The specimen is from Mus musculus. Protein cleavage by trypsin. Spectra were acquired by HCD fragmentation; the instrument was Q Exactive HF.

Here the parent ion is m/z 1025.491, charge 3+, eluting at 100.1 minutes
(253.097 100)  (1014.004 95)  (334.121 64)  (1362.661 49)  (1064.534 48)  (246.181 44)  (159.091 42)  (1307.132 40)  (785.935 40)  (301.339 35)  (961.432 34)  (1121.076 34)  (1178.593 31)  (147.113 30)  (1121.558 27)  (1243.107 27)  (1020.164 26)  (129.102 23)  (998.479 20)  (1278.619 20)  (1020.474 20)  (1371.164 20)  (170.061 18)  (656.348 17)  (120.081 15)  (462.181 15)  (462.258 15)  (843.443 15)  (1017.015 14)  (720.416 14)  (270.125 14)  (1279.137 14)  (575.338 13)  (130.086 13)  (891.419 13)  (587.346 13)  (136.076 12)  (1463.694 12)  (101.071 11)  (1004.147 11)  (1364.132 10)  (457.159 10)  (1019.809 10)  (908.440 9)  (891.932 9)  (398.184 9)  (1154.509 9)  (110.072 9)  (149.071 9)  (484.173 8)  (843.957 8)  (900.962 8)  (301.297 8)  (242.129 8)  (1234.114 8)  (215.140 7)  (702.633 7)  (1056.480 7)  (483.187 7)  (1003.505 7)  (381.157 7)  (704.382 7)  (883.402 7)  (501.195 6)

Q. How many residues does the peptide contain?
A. Peptide length = 27 residues.

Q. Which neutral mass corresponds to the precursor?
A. 3073.451 Da [(m/z − 1.00728) × 3].

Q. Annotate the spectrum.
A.
| m/z | ion |
|---|---|
| 101.07 | imm Q |
| 129.10 | y1-H2O |
| 130.09 | y1-NH3 |
| 147.11 | y1 |
| 159.09 | imm W |
| 215.14 | internal-LT |
| 246.18 | y2 |
| 270.13 | b2-CH4SO |
| 334.12 | b2 |
| 398.18 | b3-CH4SO |
| 457.16 | internal-PEDD |
| 462.18 | b3 |
| 462.26 | y4 |
| 501.20 | b4-H2O |
| 575.34 | y5 |
| 704.38 | y6 |
| 720.42 | y13++ |
| 785.94 | y14++ |
| 843.44 | y15++ |
| 900.96 | y16++ |
| 1004.15 | precursor-CH4SO+++ |
| 1014.00 | y18++ |
| 1019.81 | precursor-NH3+++ |
| 1064.53 | y19++ |
| 1121.08 | y20++ |
| 1178.59 | y21++ |
| 1234.11 | y22-H2O++ |
| 1243.11 | y22++ |
| 1278.62 | y23++ |
| 1307.13 | y24++ |
| 1362.66 | y25-NH3++ |
| 1371.16 | y25++ |

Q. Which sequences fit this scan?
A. WM(ox)QGAEDLTPEDDMPVGRNVLELTDVK
Match confidence: fairly high, 90%

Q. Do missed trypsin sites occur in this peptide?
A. 1, located after R18.

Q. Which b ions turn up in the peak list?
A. b2 and b3.